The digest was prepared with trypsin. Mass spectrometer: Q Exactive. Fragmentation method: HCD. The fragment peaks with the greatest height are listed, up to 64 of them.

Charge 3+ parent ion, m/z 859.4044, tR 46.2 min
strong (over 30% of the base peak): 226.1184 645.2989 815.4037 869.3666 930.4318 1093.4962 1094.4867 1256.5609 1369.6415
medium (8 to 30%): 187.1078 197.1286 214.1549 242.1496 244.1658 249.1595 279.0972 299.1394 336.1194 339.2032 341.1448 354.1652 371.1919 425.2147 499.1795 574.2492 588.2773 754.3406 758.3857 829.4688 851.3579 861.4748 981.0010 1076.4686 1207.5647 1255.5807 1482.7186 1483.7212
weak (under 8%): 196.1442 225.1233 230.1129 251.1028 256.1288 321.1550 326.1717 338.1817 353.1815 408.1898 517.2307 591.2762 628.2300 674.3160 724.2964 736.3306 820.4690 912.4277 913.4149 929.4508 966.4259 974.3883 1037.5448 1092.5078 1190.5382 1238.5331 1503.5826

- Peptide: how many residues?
  Residue count: 21.

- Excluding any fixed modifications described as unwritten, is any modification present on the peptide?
  Affirmative: deamidation on N14.

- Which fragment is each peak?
  338.1817 -> y2 +YR | 425.2147 -> y3 +S | 588.2773 -> y4 +Y | 645.2989 -> y5 +G | 758.3857 -> y6 +I | 815.4037 -> y7 +G | 930.4318 -> y8 +N[+0.9840] | 1093.4962 -> y9 +Y | 1256.5609 -> y10 +Y | 1369.6415 -> y11 +I | 1482.7186 -> y12 +L | 242.1496 -> b2 +QI | 371.1919 -> b3 +E | 591.2762 -> b5 +YG | 754.3406 -> b6 +Y | 869.3666 -> b7 +D | 966.4259 -> b8 +P | 1094.4867 -> b9 +Q | 1207.5647 -> b10 +L | 1483.7212 -> b12 +IY | 321.1550 -> y2-NH3 | 408.1898 -> y3-NH3 | 912.4277 -> y8-H2O | 225.1233 -> b2-NH3 | 353.1815 -> b3-H2O | 354.1652 -> b3-NH3 | 517.2307 -> b4-NH3 | 574.2492 -> b5-NH3 | 736.3306 -> b6-H2O | 851.3579 -> b7-H2O | 1076.4686 -> b9-H2O | 1190.5382 -> b10-NH3 | 214.1549 -> a2 | 226.1184 -> int(PQ) | 251.1028 -> int(YS) | 279.0972 -> int(YD) | 336.1194 -> int(GYD) | 339.2032 -> int(PQL) | 341.1448 -> int(DPQ) | 499.1795 -> int(YGYD)

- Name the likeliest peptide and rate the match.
  QIEYGYDPQLIYYN[+0.9840]GIGYSYR (99%)

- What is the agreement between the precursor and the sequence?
  Taking 859.4042 as the calculated m/z, the error equals +0.3 ppm.

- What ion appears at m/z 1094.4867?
  The ion b9 accounts for m/z 1094.4867: the first 9 residues (QIEYGYDPQ), charge 1+.

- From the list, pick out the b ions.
  b2, b3, b5, b6, b7, b8, b9, b10 and b12.

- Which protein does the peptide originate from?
  Larval serum protein 1 gamma chain (Lsp1gamma, P11997), residues 352 to 372.